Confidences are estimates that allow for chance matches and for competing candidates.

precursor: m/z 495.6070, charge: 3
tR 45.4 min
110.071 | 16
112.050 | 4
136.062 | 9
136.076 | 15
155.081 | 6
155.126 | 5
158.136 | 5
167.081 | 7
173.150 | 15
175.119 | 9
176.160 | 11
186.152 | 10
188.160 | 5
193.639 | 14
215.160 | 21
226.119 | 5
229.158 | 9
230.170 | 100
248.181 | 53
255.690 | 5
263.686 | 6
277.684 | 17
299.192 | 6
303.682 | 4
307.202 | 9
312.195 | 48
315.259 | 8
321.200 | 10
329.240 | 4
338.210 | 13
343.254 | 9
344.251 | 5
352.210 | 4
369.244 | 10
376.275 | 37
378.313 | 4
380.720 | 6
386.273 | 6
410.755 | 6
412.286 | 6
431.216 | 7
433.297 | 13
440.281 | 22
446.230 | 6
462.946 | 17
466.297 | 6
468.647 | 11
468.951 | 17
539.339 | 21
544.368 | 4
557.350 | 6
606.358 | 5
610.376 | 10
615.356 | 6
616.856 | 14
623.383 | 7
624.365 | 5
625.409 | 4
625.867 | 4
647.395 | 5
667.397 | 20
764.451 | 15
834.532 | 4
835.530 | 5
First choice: [+229.1629]-RAPS[+79.9663]PGAYK[+229.1629] (confident, 99%)
Mods: a TMT 6/10/11-plex tag on the N-terminus, phosphorylation on S4 and a TMT 6/10/11-plex tag on K9
Chemical formula: C58[13C]8H108N15[15N]2O19P
Share of listed intensity explained: 47%
Protein: Atrophin-1 (ATN1, P54259)
Protein positions: 642-650
Organism: Homo sapiens
Ions assigned: 376.275 y1, 539.339 y2, 610.376 y3, 667.397 y4, 764.451 y5, 386.273 b1, 193.639 b1^2, 229.158 b2^2, 277.684 b3^2, 440.281 b2-NH3, 623.383 b4-H3PO4, 312.195 b4-H3PO4^2, 462.946 p-H3PO4^3, 226.119 internal PGA, 136.076 immonium Y, 230.170 tag ion

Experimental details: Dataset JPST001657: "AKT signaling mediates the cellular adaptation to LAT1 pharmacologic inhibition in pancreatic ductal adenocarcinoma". The analysed material came from Homo sapiens. enzyme=trypsin. Spectrometer: Q Exactive.